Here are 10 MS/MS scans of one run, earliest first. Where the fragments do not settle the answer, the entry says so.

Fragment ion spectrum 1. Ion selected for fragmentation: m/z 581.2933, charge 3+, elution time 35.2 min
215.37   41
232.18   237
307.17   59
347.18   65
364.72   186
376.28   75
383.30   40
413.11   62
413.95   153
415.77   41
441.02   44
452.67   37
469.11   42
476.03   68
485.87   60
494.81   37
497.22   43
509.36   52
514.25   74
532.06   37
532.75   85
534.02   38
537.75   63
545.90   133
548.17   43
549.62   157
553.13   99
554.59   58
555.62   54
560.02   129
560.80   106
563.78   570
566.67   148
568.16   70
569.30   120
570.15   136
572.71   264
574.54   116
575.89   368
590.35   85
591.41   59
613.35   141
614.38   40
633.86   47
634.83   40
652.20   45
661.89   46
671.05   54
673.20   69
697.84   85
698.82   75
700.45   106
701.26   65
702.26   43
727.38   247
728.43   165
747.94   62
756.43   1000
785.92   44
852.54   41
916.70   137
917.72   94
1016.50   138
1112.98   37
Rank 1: [TMT6plex]-NGLVSSEVHNEDGR (prob. 0.95)
Mods: a TMT 6/10/11-plex tag on the N-terminus
From protein: Transmembrane protein 106B (Tmem106b, Q80X71)
Neutral mass: 1740.858 Da
Peaks accounted for: 727.38 -> y6+ | 232.18 -> y2+ | 413.95 -> y7++ | 613.35 -> b4+ | 700.45 -> b5+ | 590.35 -> y5+ | 514.25 -> b3+ | 347.18 -> y3+ | 633.86 -> b10++ | 383.30 -> b2-H2O+ | 614.38 -> b4+ M+1

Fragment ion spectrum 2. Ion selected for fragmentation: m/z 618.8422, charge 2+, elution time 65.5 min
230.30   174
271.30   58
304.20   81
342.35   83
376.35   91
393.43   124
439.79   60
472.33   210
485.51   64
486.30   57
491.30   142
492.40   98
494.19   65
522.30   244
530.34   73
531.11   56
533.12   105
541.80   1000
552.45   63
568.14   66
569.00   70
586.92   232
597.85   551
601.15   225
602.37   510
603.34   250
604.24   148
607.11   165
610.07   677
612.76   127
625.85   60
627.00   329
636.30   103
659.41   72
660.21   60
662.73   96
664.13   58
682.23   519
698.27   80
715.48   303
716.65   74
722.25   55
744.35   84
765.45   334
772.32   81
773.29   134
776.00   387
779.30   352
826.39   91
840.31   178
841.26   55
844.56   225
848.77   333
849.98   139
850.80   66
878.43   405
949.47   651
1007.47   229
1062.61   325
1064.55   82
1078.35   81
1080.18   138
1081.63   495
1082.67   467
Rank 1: [TMT6plex]-YENELALR (prob. 0.95)
Mods: a TMT 6/10/11-plex tag on the N-terminus
From protein: Keratin, type I cytoskeletal 12 (Krt12, Q64291)
Neutral mass: 1235.670 Da
Peaks accounted for: 610.07 -> precursor-H2O++ | 949.47 -> b6+ | 878.43 -> b5+ | 765.45 -> b4+ | 1062.61 -> b7+ | 715.48 -> y6+ | 522.30 -> b2+ | 844.56 -> y7+ | 472.33 -> y4+ | 636.30 -> b3+ | 716.65 -> y6+ M+1 | 494.19 -> a2+ | 271.30 -> y2-NH3+

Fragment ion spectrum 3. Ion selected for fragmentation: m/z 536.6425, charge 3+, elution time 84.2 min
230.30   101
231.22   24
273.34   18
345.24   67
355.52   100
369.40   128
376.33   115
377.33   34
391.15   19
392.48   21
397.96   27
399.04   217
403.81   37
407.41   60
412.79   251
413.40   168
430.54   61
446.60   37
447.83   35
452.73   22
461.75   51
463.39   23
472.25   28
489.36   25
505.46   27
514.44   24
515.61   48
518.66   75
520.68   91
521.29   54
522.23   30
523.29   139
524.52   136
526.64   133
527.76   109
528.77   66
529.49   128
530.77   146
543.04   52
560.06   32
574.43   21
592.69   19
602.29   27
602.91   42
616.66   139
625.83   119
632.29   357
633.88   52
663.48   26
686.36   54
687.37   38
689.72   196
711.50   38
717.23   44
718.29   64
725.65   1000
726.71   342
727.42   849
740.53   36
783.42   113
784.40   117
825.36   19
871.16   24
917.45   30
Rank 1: [Acetyl]-MDSSVK[TMT6plex]EAIK[TMT6plex] (prob. 0.25)
Neutral mass: 1606.906 Da
Peaks accounted for: 689.72 -> y4+ | 530.77 -> precursor-H2O+++ | 376.33 -> b3+ or y1+ | 718.29 -> y9++ | 463.39 -> b4+

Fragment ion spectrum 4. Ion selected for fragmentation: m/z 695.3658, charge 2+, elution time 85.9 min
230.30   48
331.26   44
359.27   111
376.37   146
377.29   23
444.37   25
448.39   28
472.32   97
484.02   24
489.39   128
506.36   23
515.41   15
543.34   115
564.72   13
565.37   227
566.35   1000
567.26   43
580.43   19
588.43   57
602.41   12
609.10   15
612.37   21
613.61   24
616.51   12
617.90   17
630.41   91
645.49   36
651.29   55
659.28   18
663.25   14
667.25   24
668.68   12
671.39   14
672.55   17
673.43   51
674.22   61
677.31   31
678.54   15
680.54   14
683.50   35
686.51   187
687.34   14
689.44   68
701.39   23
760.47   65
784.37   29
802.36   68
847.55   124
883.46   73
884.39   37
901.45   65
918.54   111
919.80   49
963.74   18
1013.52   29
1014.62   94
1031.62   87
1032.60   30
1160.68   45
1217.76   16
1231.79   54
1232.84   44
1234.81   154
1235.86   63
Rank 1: [+229.1629]-FECNSGFK[+229.1629] (prob. 0.75)
Neutral mass: 1388.717 Da
Peaks accounted for: 686.51 -> precursor-H2O++ | 376.37 -> y1+ | 359.27 -> y1-NH3+ | 1014.62 -> b7+ | 1013.52 -> y7+ | 667.25 -> y4+ | 580.43 -> y3+

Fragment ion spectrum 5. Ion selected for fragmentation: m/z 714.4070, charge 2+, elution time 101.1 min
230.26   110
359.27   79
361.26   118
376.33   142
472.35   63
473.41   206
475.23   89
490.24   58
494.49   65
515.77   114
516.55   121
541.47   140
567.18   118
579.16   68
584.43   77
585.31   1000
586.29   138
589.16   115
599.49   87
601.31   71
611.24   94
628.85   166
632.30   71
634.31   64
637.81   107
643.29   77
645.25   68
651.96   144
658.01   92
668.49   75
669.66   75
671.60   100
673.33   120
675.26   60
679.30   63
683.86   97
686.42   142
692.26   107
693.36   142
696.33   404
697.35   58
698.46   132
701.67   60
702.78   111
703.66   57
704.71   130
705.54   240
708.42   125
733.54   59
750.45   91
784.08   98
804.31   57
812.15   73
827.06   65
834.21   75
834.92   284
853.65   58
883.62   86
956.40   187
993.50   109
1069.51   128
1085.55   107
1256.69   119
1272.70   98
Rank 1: [TMT6plex]-LENSPLGEALR (prob. 0.85)
Mods: a TMT 6/10/11-plex tag on the N-terminus
From protein: OCIA domain-containing protein 1 (Ociad1, Q9CRD0)
Neutral mass: 1426.799 Da
Peaks accounted for: 705.54 -> precursor-H2O++ | 956.40 -> y9+ | 1069.51 -> b8+ | 673.33 -> b4+ | 1085.55 -> y10+ | 883.62 -> b6+ | 359.27 -> y3+ | 645.25 -> a4+ | 472.35 -> b2+

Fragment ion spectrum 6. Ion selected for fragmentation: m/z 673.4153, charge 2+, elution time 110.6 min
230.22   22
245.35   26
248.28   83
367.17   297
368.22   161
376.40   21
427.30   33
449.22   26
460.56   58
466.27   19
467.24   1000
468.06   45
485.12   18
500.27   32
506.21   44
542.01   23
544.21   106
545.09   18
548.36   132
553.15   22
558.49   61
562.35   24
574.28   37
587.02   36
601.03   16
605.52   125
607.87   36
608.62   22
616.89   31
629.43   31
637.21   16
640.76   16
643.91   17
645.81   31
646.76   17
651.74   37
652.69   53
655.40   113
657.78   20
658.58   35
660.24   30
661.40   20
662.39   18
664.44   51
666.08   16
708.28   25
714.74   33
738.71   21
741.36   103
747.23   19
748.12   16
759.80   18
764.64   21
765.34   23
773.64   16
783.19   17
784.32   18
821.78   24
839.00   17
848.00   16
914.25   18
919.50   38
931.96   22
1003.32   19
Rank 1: not identified
Neutral mass: 1344.816 Da

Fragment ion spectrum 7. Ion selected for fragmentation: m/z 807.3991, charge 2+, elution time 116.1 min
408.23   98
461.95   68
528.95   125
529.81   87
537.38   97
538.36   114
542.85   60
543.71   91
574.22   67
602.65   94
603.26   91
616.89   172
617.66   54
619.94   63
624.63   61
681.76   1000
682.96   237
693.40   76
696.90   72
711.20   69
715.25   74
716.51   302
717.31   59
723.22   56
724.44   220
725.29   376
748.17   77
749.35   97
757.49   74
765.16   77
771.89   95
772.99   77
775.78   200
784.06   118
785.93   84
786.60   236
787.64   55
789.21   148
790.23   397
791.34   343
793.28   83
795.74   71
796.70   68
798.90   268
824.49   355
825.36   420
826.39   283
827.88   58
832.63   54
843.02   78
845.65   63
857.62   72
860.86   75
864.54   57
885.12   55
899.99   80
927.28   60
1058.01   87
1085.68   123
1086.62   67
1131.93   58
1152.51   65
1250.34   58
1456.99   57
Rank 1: no confident match
Neutral mass: 1612.784 Da

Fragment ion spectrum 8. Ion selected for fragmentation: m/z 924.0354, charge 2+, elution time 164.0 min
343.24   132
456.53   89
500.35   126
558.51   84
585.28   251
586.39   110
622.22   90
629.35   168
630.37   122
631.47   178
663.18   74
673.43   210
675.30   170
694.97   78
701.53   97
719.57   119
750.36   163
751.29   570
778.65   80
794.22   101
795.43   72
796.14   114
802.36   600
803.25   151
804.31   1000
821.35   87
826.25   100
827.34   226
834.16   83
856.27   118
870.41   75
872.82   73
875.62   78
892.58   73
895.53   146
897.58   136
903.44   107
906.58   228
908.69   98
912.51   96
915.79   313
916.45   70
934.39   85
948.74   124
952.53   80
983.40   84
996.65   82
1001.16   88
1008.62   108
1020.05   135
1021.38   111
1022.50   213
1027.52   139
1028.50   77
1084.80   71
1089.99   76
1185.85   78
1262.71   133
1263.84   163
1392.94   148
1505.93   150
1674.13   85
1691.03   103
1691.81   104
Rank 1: [TMT6plex]-LLELQSIGTNNFLR (prob. 0.75)
Neutral mass: 1846.056 Da
Peaks accounted for: 804.31 -> y7-NH3+ | 585.28 -> b3+ | 895.53 -> b6-H2O+ | 1262.71 -> y11+ | 343.24 -> b1+ | 1021.38 -> y9+ | 586.39 -> b3+ M+1 | 1008.62 -> b7-H2O+ | 456.53 -> b2+ | 821.35 -> y7+ | 934.39 -> y8+ | 663.18 -> y5+ | 916.45 -> y8-H2O+

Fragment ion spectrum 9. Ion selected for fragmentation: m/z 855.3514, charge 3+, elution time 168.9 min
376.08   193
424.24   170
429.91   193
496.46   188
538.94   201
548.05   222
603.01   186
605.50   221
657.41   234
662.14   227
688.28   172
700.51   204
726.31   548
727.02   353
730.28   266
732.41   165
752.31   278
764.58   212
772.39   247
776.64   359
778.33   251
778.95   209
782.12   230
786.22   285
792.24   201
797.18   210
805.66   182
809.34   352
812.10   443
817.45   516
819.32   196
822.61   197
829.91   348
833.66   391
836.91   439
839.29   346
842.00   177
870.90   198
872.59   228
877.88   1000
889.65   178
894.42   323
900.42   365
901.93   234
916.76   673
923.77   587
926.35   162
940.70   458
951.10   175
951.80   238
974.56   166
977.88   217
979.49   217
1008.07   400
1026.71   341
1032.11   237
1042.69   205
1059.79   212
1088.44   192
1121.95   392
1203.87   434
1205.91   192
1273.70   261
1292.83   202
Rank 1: unassigned
Neutral mass: 2563.032 Da

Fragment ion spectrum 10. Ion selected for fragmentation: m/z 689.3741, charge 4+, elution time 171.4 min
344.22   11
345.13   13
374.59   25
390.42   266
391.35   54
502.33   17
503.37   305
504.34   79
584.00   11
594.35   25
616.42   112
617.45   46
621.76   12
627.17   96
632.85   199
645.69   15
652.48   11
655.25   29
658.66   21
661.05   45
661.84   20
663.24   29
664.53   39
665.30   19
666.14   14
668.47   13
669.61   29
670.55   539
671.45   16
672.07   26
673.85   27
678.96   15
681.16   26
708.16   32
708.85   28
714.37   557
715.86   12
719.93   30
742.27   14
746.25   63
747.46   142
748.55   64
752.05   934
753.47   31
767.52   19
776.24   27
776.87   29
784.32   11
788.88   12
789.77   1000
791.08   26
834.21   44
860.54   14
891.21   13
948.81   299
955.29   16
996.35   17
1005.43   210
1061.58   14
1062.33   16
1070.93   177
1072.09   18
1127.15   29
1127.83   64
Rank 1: not identified
Neutral mass: 2753.467 Da

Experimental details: Taxon: Mus musculus. Digested with trypsin. The instrument was Orbitrap Fusion Lumos, and the fragmentation method was CID. Fragment tolerance: 0.5 m/z.